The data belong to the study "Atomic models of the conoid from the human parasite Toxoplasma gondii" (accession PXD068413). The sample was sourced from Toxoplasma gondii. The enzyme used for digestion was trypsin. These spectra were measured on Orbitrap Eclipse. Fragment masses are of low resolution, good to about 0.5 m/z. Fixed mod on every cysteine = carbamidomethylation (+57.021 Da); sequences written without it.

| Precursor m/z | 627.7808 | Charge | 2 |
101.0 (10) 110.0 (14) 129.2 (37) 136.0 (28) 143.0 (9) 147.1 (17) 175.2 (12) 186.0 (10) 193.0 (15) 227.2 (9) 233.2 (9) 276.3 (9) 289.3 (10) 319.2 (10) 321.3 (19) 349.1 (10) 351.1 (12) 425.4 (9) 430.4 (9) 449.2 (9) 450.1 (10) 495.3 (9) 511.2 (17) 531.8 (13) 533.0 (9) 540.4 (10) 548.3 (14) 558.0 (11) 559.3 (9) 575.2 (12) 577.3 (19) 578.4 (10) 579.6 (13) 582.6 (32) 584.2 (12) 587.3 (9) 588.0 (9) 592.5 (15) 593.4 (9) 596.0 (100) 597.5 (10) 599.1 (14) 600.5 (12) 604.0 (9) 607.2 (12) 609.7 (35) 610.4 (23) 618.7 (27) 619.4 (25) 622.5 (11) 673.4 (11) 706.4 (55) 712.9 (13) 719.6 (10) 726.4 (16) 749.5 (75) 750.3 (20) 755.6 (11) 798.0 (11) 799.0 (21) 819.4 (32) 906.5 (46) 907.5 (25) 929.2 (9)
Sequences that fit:
* GAGYSLEQCNR [high]
PTMs: only the fixed ones
Elemental formula: C50H79N17O19S
Theoretical neutral mass: 1253.5459 Da
Precursor error: +0.9 ppm
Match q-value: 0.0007
Precursor neutral mass: 1253.547 Da
Interpreted peaks: 706.4 y5, 906.5 y7, 129.2 b2, 819.4 y6, 907.5 y7 isotope, 321.3 a4, 577.3 y4, 175.2 y1, 349.1 b4, 186.0 b3, 289.3 y2, 559.3 y4-H2O, 449.2 y3